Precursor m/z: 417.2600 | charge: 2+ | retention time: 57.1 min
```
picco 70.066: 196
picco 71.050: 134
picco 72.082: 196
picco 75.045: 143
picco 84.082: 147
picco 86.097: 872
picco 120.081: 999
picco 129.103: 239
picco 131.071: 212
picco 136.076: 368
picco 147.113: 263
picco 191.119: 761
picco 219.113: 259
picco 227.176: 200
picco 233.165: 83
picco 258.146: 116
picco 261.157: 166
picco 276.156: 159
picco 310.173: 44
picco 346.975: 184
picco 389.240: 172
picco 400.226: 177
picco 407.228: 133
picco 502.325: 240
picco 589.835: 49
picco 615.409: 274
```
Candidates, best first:
* AFILLEK (99%)
Chemical formula: C41H68N8O10
Mass error: -0.5 ppm
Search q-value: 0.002
Observed mass: 832.505 Da
Peak identities: 120.081 [immonium F]; 86.097 [immonium L/I]; 191.119 [a2]; 615.409 [y5]; 147.113 [y1]; 219.113 [b2]; 502.325 [y4]; 129.103 [y1-H2O]; 227.176 [internal IL]; 389.240 [y3]; 276.156 [y2]; 84.082 [immonium K-NH3]; 258.146 [y2-H2O]

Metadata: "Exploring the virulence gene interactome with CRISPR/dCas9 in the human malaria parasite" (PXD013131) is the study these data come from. The sample was sourced from Plasmodium falciparum 3D7. Experimental condition: strain: 3D7. Digestion of the proteins employed trypsin. Fragmentation was carried out by HCD, with Q Exactive HF-X as the instrument.